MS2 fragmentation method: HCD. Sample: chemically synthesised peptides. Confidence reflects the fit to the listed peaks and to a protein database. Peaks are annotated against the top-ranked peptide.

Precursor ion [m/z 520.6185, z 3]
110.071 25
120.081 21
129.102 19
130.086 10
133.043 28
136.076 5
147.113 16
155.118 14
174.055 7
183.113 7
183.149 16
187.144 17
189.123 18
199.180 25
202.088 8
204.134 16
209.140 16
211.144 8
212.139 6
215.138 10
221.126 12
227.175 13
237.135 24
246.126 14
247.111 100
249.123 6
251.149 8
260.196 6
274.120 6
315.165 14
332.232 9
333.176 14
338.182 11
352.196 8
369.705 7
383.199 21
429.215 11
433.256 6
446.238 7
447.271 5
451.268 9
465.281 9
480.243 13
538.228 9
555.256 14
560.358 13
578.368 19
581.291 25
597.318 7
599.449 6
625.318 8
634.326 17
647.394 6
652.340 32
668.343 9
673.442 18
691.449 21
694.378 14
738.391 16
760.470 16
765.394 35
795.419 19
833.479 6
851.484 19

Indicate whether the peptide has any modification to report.
No reportable modification.

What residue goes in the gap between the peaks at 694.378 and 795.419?
Measured gap 101.041 versus residue mass 101.048: a match to threonine (T).

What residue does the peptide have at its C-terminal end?
K, that is, lysine.

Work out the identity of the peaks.
147.113 is y_1 | 204.134 is y_2 | 333.176 is y_3 | 480.243 is y_4 | 581.291 is y_5 | 694.378 is y_6 | 795.419 is y_7 | 237.135 is b_2 | 338.182 is b_3 | 451.268 is b_4 | 652.340 is b_6 | 129.102 is y_1-H2O | 130.086 is y_1-NH3 | 315.165 is y_3-H2O | 446.238 is y_8-NH3^2+ | 433.256 is b_4-H2O | 634.326 is b_6-H2O | 209.140 is a_2 | 110.071 is immonium H | 120.081 is immonium F

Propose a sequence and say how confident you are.
HVTISNITLTFEGK [secure, 99%]

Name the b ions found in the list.
b2, b3, b4 and b6.

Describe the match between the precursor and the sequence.
Calculated m/z: 520.6191; error: -1.2 ppm.